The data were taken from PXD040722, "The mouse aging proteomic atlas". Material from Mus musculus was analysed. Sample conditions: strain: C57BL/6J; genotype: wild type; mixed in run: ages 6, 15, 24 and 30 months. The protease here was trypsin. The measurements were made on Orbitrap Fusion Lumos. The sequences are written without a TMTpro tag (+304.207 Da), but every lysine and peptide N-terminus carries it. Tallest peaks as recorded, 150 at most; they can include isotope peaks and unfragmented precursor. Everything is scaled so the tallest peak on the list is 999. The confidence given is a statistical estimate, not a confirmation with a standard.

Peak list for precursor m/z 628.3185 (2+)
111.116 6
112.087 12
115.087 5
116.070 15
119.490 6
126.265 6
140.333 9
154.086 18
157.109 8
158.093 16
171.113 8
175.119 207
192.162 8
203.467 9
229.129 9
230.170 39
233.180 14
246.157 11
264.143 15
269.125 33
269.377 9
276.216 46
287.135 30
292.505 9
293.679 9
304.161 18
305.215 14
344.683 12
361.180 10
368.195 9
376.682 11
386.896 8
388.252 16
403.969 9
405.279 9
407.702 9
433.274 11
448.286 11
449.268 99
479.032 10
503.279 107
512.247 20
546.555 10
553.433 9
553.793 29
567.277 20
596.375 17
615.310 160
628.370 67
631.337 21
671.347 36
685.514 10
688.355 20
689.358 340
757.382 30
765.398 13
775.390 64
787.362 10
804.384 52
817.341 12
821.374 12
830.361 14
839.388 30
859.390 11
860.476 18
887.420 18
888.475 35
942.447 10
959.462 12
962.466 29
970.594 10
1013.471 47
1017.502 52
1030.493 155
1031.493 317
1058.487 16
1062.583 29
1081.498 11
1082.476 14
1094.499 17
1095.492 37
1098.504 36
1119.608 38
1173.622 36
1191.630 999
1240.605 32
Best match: M[+15.9949]DQGSIER, 99%
Mods: oxidation on M1 | Elemental formula: C44[13C]7H87N13[15N]2O19S | Precursor error: +2.0 ppm | Explained intensity: 27% | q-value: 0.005 | Protein's organism: Mus musculus | Neutral mass: 1254.622 Da
Explained peaks: 175.119 y1, 304.161 y2, 689.358 y6, 804.384 y7, 567.277 b2, 839.388 b5, 157.109 y1-18, 158.093 y1-17, 287.135 y2-17, 671.347 y6-18, 787.362 y7-17, 503.279 b2-64, 631.337 b3-64, 688.355 b4-64, 775.390 b5-64, 821.374 b5-18, 888.475 b6-64, 112.087 Imm-R-17, 305.215 intact tag